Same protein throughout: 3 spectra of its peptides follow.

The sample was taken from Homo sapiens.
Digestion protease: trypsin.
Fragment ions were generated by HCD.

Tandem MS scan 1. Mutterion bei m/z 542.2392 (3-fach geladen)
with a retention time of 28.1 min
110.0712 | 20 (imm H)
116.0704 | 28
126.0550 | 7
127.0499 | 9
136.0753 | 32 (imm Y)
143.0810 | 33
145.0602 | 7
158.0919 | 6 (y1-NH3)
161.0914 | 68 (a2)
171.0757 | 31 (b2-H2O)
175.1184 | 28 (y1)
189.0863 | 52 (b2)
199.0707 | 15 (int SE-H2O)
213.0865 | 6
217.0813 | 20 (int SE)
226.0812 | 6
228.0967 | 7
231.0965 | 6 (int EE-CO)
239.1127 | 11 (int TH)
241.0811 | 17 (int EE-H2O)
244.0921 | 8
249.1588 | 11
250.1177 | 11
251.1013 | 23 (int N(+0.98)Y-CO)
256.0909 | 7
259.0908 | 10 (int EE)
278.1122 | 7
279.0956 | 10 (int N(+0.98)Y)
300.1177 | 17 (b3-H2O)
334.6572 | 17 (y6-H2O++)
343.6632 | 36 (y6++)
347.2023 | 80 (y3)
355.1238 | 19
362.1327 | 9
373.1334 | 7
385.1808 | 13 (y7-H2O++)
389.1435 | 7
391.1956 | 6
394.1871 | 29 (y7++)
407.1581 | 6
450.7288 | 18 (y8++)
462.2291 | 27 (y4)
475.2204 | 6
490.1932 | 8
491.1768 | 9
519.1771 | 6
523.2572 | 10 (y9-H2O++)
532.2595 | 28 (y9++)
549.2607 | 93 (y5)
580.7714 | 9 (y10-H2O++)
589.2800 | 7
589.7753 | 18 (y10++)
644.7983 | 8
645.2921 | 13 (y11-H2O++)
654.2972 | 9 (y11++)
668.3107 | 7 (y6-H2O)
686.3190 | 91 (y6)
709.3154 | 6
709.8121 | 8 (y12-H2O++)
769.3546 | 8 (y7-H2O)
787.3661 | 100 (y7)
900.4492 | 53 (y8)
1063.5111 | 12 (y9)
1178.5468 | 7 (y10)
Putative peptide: TSEEN(+0.98)YLTHSDTAR (0.99)

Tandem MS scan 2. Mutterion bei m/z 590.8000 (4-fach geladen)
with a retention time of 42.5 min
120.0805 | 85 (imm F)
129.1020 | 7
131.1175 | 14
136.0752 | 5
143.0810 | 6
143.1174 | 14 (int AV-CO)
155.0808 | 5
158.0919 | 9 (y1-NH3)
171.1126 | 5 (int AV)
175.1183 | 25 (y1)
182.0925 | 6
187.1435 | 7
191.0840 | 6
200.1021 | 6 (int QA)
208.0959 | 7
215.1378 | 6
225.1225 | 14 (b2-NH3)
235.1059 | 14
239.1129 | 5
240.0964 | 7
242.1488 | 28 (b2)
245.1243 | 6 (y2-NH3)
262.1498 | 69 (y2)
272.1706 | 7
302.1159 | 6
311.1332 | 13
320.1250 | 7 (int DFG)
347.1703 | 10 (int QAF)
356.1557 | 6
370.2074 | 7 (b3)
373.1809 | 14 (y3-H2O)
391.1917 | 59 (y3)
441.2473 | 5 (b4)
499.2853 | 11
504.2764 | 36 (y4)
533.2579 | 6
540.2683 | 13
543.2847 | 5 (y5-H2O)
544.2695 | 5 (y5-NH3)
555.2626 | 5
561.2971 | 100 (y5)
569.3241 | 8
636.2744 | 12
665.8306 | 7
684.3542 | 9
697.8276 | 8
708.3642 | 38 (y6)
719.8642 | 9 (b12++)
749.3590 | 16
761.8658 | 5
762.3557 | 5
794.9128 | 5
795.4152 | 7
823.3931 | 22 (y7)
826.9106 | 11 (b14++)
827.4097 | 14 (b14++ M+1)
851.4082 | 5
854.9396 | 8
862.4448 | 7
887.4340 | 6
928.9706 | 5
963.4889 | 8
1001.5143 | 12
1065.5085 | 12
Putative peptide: IQQAFPM(+15.99)HREIAVDFGLESR (0.99)

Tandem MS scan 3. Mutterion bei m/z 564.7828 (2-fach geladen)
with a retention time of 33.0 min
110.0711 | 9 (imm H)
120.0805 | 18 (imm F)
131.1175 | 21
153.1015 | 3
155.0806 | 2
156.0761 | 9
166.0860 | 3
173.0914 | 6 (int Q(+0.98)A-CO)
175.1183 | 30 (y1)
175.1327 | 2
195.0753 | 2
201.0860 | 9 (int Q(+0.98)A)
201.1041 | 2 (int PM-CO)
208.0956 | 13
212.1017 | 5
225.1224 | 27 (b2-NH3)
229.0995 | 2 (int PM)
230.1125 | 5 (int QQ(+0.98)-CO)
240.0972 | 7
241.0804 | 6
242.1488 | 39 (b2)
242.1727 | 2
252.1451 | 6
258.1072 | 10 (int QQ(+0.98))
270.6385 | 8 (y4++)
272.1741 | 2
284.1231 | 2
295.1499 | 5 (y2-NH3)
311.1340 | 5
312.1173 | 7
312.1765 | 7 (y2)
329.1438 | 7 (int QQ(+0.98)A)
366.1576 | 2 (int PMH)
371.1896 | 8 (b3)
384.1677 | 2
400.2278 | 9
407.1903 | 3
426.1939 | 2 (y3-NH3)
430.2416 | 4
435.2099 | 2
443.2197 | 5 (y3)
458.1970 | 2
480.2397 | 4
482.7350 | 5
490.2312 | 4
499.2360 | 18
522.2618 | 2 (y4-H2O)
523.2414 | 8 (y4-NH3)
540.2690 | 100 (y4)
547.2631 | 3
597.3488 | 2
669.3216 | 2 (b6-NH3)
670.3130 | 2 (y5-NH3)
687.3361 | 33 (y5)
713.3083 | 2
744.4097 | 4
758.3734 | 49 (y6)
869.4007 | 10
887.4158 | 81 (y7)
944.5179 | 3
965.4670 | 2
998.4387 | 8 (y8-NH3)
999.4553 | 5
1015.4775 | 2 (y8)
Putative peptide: IQQ(+0.98)AFPMHR (0.99)

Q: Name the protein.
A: tRNA (adenine(37)-N6)-methyltransferase (TRMO, Q9BU70).

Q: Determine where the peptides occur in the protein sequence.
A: TSEENYLTHSDTAR (226-239), IQQAFPMHR (240-248), IQQAFPMHREIAVDFGLESR (240-259).

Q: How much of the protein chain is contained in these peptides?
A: Residue count: 34 covered of 441 total (8%).